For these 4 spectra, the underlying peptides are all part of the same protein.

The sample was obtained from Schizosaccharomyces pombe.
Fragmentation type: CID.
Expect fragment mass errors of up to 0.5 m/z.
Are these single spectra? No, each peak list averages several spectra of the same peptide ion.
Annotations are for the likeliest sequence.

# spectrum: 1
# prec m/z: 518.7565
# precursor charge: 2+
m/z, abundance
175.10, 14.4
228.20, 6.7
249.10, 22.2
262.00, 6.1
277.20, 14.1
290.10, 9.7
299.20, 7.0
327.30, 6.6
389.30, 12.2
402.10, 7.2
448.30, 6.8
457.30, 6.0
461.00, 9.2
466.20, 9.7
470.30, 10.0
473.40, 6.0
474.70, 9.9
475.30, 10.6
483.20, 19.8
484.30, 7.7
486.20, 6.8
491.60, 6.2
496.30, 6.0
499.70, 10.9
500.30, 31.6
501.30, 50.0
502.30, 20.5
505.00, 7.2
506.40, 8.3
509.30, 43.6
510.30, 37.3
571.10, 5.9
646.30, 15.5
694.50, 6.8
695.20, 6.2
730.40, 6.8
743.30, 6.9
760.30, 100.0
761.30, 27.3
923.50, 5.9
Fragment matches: 175.10 -> y1, 290.10 -> y2, 389.30 -> y3, 646.30 -> y5, 760.30 -> y6, 923.50 -> y7, 277.20 -> b2, 743.30 -> y6-NH3, 730.40 -> b6-NH3, 249.10 -> a2, 509.30 -> precursor-H2O(2+), 761.30 -> y6 isotope
Plausible peptides:
1. LYNEQVDR 99%

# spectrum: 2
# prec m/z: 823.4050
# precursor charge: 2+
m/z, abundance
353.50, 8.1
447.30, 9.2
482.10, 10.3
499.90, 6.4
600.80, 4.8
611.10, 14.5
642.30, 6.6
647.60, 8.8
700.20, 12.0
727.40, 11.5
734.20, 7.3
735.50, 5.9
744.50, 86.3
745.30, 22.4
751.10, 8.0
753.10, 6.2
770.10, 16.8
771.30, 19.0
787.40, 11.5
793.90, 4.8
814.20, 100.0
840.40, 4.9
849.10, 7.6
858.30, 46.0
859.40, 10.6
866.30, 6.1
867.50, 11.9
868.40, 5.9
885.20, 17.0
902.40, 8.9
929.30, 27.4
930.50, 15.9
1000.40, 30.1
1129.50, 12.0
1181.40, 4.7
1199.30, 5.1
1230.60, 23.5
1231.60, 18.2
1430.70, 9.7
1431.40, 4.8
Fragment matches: 447.30 -> y4, 647.60 -> y6, 744.50 -> y7, 858.30 -> y8, 929.30 -> y9, 1000.40 -> y10, 1129.50 -> y11, 1230.60 -> y12, 1430.70 -> y14, 902.40 -> b9, 727.40 -> y7-NH3, 840.40 -> y8-H2O, 700.20 -> b7-NH3, 771.30 -> b8-NH3, 1181.40 -> b12-H2O, 814.20 -> precursor-H2O(2+), 859.40 -> y8 isotope, 1231.60 -> y12 isotope
Plausible peptides:
1. QSTVTEAANPSLNGEK 99%

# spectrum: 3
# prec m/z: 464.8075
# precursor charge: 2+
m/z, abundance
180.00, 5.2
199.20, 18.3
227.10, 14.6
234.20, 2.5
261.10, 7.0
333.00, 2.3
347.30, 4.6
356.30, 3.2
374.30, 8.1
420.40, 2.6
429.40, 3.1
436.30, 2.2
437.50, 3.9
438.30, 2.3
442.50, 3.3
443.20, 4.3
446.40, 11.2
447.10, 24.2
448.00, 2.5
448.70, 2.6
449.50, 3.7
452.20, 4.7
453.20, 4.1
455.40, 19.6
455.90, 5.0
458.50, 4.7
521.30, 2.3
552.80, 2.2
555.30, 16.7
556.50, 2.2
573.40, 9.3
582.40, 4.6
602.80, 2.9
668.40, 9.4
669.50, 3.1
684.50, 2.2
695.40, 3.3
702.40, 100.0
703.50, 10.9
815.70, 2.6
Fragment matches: 234.20 -> y2, 347.30 -> y3, 573.40 -> y5, 702.40 -> y6, 227.10 -> b2, 356.30 -> b3, 582.40 -> b5, 695.40 -> b6, 443.20 -> y4-NH3, 555.30 -> y5-H2O, 684.50 -> y6-H2O, 199.20 -> a2, 455.90 -> precursor-H2O(2+), 703.50 -> y6 isotope
Plausible peptides:
1. LIELLLSK 99%

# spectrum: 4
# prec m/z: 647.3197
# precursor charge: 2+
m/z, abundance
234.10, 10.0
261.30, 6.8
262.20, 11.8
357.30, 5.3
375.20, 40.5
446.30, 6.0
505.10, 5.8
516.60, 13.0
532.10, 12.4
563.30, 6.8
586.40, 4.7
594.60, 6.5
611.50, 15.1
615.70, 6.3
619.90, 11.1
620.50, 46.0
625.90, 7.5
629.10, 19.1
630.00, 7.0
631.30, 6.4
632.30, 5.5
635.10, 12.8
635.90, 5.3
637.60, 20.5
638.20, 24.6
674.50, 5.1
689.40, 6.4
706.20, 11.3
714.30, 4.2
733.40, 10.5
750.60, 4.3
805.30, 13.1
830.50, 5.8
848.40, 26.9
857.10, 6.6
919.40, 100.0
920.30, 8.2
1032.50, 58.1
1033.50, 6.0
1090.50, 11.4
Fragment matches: 620.50 -> y6, 733.40 -> y7, 848.40 -> y8, 919.40 -> y9, 1032.50 -> y10, 262.20 -> b2, 375.20 -> b3, 446.30 -> b4, 674.50 -> b6, 1090.50 -> b10, 830.50 -> y8-H2O, 357.30 -> b3-H2O, 234.10 -> a2, 638.20 -> precursor-H2O(2+), 920.30 -> y9 isotope, 1033.50 -> y10 isotope
Plausible peptides:
1. NFIADLDSDVGK 99%

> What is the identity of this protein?
Exosome complex exonuclease rrp6 (rrp6, Q10146).

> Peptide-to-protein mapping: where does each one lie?
LIELLLSK (49-56), LYNEQVDR (518-525), QSTVTEAANPSLNGEK (625-640), NFIADLDSDVGK (729-740).

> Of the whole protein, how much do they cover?
Sequence coverage is 6% (44 of 777 residues).